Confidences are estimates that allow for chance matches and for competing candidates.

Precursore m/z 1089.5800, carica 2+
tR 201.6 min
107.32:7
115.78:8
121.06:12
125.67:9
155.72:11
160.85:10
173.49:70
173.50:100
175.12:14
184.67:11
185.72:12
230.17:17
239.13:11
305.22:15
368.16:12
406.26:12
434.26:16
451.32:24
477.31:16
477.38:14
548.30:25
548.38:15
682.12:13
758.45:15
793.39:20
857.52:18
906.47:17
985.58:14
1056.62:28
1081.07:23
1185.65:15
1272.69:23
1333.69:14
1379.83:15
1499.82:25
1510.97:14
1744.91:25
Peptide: (+304.21)-ENMNLSEAQVQALALSR (99%)
Calculated mass: 2177.1435 Da; Bond coverage: 11 of 16; Source protein: Transcriptional regulator ATRX (Atrx, Q61687); Protein's organism: Mus musculus; Order not shown by the fragments: Q11-S16
Marked peaks: {"y1": 175.12, "whole tag": 305.22, "a1": 406.26, "b1": 434.26, "b2": 548.30, "y7": 758.45, "b4": 793.39, "y8": 857.52, "b5": 906.47, "y9": 985.58, "y10": 1056.62, "parent-NH3²⁺": 1081.07, "y11": 1185.65, "y12": 1272.69, "y14": 1499.82, "y16": 1744.91}

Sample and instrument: This sample is of Mus musculus origin. The peptides result from digestion with trypsin. Tandem mass spectra were obtained on Orbitrap Fusion by means of HCD fragmentation.